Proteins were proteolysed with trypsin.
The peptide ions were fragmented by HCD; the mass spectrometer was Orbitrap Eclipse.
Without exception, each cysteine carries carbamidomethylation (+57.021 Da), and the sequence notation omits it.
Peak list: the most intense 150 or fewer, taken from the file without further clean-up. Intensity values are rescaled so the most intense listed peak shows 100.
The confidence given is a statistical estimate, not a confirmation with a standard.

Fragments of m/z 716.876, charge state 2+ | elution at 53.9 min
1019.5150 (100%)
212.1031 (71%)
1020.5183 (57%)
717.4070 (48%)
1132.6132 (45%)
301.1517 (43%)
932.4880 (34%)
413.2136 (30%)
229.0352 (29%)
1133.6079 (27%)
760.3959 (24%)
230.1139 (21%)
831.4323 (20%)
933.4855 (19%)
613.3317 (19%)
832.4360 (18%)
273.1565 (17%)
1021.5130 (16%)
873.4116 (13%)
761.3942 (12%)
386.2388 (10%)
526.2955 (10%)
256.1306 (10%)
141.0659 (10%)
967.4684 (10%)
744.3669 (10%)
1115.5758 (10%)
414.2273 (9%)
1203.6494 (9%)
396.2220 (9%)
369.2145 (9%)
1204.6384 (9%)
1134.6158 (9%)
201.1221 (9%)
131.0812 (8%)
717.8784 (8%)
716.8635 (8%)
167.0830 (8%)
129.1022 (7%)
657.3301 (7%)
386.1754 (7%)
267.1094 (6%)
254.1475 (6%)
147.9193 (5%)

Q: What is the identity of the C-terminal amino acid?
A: K, lysine.

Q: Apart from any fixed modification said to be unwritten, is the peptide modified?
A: Modifications to report: none.

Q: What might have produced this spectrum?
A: GTAALSTAFSLHEK
Confidence: 99%

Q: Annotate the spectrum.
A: 413.2136 y_3, 526.2955 y_4, 613.3317 y_5, 760.3959 y_6, 831.4323 y_7, 932.4880 y_8, 1019.5150 y_9, 1132.6132 y_10, 1203.6494 y_11, 230.1139 b_3, 301.1517 b_4, 414.2273 b_5, 129.1022 y_1-H2O, 1115.5758 y_10-NH3, 141.0659 b_2-H2O, 212.1031 b_3-H2O, 396.2220 b_5-H2O, 131.0812 a_2, 273.1565 a_4, 386.2388 a_5, 201.1221 int. LS, 267.1094 int. HE, 761.3942 y_6 13C, 832.4360 y_7 13C, 933.4855 y_8 13C, 1020.5183 y_9 13C, 1021.5130 y_9 13C2, 1133.6079 y_10 13C, 1134.6158 y_10 13C2